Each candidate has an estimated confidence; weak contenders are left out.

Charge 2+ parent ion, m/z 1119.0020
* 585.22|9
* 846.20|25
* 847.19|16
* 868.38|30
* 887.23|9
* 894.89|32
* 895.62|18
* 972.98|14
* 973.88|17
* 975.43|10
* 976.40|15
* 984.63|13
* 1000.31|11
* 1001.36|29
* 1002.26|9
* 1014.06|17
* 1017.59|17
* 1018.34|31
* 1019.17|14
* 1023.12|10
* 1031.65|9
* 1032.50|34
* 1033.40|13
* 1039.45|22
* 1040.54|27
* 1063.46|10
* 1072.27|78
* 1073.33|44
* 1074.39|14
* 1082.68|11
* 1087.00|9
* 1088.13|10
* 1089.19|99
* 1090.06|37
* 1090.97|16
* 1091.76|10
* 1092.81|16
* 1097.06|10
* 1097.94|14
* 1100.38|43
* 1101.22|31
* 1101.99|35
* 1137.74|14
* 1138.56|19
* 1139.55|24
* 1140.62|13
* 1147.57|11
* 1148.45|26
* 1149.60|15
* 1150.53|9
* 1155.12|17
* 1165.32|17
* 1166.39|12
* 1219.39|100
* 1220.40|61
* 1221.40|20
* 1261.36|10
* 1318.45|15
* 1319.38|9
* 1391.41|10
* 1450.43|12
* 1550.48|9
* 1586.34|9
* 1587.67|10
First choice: INNMDVTMVFPEPWC(cam)MPR
Conf.: 90%
Formula: C98H149N25O27S4; Precursor error: -1.9 ppm; Bonds covered: 5 of 17; Order not shown by the fragments: I1-V6, T7-M8, P11-E12, P13-R18
Peak annotations:
846.20  y6
847.19  y6 isotope
1000.31  b9-18
1001.36  b9-17
1002.26  b9-17 isotope
1018.34  b9
1019.17  b9 isotope
1072.27  y8
1073.33  y8 isotope
1148.45  b10-17
1149.60  b10-17 isotope
1165.32  b10
1166.39  b10 isotope
1219.39  y9
1220.40  y9 isotope
1318.45  y10
1319.38  y10 isotope
1391.41  b12
1550.48  y12

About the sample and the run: Digestion of the proteins employed trypsin. Fragmented by CID. Fragment m/z values are accurate only to about 0.5.